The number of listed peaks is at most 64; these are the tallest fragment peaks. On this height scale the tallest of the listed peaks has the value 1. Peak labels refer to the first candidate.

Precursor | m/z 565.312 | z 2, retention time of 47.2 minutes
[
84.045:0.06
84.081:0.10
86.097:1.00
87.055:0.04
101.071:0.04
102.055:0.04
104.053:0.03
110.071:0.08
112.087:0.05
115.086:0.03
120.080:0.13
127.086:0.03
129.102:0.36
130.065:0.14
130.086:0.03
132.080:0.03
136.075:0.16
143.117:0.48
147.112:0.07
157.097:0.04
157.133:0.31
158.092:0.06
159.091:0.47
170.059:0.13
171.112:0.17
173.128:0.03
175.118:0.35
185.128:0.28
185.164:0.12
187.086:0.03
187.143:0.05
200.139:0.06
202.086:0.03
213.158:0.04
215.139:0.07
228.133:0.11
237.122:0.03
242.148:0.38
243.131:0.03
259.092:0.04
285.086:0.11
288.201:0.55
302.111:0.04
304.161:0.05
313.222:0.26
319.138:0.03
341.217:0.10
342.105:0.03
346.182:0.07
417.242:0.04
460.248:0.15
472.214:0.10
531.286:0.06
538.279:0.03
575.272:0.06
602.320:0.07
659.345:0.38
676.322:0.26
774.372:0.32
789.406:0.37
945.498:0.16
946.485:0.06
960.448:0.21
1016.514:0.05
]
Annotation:
- 86.097: imm L/I
- 288.201: y2
- 242.148: b3
- 789.406: y7
- 129.102: internal-GV-28
- 175.118: y1
- 157.133: a2
- 185.128: b2
- 313.222: a4
- 676.322: y6
- 945.498: y9
- 460.248: y4
- 185.164: internal-VI-28
- 228.133: internal-AGV
- 341.217: b4
- 215.139: internal-IT
- 575.272: y5
- 158.092: y1-17
- 112.087: imm R-17
- 187.143: internal-IT-28
- 157.097: internal-GV
- 213.158: internal-VI
Putative peptide: LAGVITDGDLR (99%)
Mods: none
Molecular formula: C48H84N14O17
Theoretical neutral mass: 1128.6139 Da
Bond coverage: 8 of 10
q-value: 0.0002
Protein match: D-arabinose 5-phosphate isomerase (kdsD, A0A0K2GFH1)
Residues: 262-272
Protein's organism: Nitrospira moscoviensis
Neutral mass: 1128.609 Da

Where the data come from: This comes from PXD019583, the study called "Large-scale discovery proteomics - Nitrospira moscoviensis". Taxonomy: Nitrospira moscoviensis. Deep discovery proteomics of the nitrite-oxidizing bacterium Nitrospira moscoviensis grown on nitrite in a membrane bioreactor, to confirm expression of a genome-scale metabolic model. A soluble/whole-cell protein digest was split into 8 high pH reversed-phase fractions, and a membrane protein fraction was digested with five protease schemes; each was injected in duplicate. Sample details: run type: fraction series; strain: M-1; genome: NZ_CP011801.1; material: cells; medium: NOB mineral salts medium with nitrite; setting: membrane bioreactor, steady state; extract: soluble protein fraction, high pH reversed-phase fractionated; fraction: high pH fraction 3. Digest: trypsin. MS instrument: Q Exactive.